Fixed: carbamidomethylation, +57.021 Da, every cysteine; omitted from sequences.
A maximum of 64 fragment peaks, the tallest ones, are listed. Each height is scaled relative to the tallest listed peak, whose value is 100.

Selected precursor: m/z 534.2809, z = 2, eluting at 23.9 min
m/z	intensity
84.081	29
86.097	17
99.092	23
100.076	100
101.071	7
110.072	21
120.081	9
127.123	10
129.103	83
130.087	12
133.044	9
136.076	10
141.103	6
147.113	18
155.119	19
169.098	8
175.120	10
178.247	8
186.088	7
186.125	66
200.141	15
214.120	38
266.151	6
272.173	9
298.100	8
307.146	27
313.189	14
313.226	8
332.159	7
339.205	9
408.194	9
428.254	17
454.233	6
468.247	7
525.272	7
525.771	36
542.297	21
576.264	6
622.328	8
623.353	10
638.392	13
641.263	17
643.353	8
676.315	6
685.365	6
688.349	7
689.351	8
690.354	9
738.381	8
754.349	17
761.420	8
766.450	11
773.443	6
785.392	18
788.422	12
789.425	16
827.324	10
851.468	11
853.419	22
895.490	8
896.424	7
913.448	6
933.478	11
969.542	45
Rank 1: [Delta:H(2)C(2)]-KQYTLTCK - highly likely, 90%
Theoretical neutral mass: 1066.5481 Da
Precursor error: -0.8 ppm
Residues the ladder does not order: T4-L5
Peak assignments:
* 84.081 = immonium K-NH3
* 86.097 = immonium L/I
* 101.071 = immonium Q
* 127.123 = a1
* 129.103 = y1-H2O
* 130.087 = y1-NH3
* 133.044 = immonium C(cam)
* 136.076 = immonium Y
* 147.113 = y1
* 155.119 = b1
* 266.151 = b2-NH3
* 307.146 = y2
* 408.194 = y3
* 525.771 = prec-NH3²⁺
* 622.328 = y5
* 643.353 = b5-NH3
* 761.420 = b6
* 785.392 = y6
* 896.424 = y7-NH3
* 913.448 = y7

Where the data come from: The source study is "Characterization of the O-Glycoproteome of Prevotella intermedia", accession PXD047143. Organism: Prevotella intermedia ATCC 25611 = DSM 20706. Recorded for this sample: strain: ATCC 25611. Enzyme used for proteolysis: trypsin. Mass spectrometer used: Orbitrap Fusion Lumos.